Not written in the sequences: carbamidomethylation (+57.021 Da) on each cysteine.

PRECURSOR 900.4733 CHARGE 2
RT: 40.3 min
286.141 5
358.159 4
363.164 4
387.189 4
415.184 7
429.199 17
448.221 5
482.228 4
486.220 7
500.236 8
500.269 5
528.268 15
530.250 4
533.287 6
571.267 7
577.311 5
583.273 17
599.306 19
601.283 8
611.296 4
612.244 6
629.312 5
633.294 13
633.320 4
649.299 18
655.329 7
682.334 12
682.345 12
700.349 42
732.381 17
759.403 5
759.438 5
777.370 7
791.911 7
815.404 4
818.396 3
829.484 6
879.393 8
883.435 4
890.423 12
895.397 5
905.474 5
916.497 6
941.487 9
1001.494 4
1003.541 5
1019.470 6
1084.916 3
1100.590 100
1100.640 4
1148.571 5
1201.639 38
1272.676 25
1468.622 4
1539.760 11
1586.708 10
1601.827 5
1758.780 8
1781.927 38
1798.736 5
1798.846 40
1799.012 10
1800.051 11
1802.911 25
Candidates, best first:
  VADELATPSSAILDIER | high
Mods: none
Molecular formula: C77H130N20O29
Theoretical neutral mass: 1798.9313 Da
Matched intensity: 42%
Cleavages seen: 8 of 16
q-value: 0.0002
Peak labels: 286.14 -> b3; 358.16 -> int DEL; 387.19 -> a4; 415.18 -> b4; 429.20 -> int ADEL; 500.27 -> a5; 528.27 -> b5; 599.31 -> b6; 682.35 -> b7-H2O; 700.35 -> b7; 829.48 -> y7; 916.50 -> y8; 1003.54 -> y9; 1100.59 -> y10; 1201.64 -> y11; 1272.68 -> y12

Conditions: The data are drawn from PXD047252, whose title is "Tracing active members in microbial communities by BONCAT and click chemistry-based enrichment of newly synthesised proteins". The study covers Saccharomyces cerevisiae and Escherichia coli str. K-12 substr. W3110. Sample details: extract: newly synthesised protein eluate (amino acid-blocked streptavidin beads). Digestion protease: trypsin. Instrument of acquisition: Bruker Daltonics timsTOF series.